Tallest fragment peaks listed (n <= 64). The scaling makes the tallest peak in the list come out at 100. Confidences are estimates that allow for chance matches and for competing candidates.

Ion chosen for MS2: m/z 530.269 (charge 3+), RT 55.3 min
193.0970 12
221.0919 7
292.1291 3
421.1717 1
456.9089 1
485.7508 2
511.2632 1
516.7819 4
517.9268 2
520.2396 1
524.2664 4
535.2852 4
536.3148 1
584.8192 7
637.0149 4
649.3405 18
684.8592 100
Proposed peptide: GYAEVVVASENSVHK
ID confidence: 90%
Runners-up: -
Elemental formula: C69H109N19O24
Theoretical neutral mass: 1587.7893 Da
Explained intensity: 94%
Backbone bonds with an ion: 6 of 14
Protein's organism: Mus musculus
Residues the ladder does not order: V7-K15
Fragment assignments: 193.0970 -> a2; 221.0919 -> b2; 292.1291 -> b3; 421.1717 -> b4; 456.9089 -> y13^3; 485.7508 -> y9^2; 511.2632 -> y14^3; 520.2396 -> b5; 524.2664 -> precursor-H2O^3; 535.2852 -> y10^2; 584.8192 -> y11^2; 649.3405 -> y12^2; 684.8592 -> y13^2

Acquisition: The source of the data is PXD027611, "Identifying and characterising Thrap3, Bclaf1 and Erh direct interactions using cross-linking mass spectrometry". The sample is from Mus musculus. The sample: strain: mouse embryonic stem cells; material: nuclear extract; treatment: DSSO cross-linking; extract: anti-ARID1A immunoprecipitation, high-pH reversed-phase fractionated. Enzyme used for proteolysis: trypsin. Spectra were recorded on Orbitrap Fusion Lumos using CID fragmentation.